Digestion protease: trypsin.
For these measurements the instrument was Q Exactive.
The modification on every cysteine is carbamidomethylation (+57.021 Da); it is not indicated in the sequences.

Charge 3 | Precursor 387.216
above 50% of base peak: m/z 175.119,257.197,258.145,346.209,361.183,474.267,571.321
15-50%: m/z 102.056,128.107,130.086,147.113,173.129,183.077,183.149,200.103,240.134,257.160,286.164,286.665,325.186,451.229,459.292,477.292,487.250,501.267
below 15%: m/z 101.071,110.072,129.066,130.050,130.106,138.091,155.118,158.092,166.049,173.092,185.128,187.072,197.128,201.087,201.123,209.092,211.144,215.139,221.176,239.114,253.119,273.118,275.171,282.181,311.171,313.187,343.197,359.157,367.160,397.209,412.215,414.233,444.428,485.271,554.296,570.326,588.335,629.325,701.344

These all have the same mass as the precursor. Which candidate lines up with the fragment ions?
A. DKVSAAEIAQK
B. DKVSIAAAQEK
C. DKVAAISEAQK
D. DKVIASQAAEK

The answer is A. Series b and y, matched ions: 9 for A, 2 for B, 7 for C and 2 for D.

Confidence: almost certain
Identified fragments: 101.071 [Q immonium]; 102.056 [E immonium]; 130.086 [y1-NH3]; 138.091 [y2++]; 147.113 [y1]; 257.160 [y2-H2O]; 258.145 [y2-NH3]; 275.171 [y2]; 313.187 [int IAQ]; 325.186 [b3-H2O]; 343.197 [b3]; 346.209 [y3]; 359.157 [int SAAE]; 412.215 [b4-H2O]; 459.292 [y4]; 501.267 [b5]; 554.296 [b6-H2O]; 570.326 [y5-H2O]; 588.335 [y5]; 701.344 [b7]